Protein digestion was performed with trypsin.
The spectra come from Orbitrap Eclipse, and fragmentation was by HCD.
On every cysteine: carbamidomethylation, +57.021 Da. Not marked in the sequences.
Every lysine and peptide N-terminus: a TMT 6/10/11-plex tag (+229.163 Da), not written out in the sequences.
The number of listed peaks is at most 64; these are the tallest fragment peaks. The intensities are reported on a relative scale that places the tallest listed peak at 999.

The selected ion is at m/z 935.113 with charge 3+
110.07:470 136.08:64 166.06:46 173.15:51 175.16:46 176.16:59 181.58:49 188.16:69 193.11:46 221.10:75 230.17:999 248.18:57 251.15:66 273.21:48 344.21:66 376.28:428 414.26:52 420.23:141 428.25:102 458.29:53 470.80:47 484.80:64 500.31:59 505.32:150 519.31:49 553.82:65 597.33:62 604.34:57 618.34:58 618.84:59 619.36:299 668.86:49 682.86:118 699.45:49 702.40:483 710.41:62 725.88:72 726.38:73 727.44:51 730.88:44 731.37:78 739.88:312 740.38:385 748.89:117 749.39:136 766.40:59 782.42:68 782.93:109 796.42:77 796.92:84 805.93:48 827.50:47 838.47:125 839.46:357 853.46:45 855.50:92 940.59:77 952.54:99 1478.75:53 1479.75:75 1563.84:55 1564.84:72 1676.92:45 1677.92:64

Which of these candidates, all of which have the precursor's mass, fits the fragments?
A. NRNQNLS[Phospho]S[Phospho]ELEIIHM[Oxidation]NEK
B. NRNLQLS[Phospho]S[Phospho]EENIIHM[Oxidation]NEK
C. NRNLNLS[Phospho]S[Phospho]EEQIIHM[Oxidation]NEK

The answer is B.

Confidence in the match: 0.99
Fragment ions: 110.07 is Imm-H | 230.17 is whole tag | 344.21 is b1 | 376.28 is y1 | 428.25 is b5++ | 484.80 is b6++ | 500.31 is b2 | 505.32 is y2 | 519.31 is b7-H3PO4++ | 597.33 is b3-NH3 | 619.36 is y3 | 699.45 is a4 | 702.40 is y4-CH4SO | 710.41 is b4-NH3 | 727.44 is b4 | 766.40 is y4 | 827.50 is a5 | 838.47 is b5-NH3 | 839.46 is y5-CH4SO | 855.50 is b5 | 952.54 is y6-CH4SO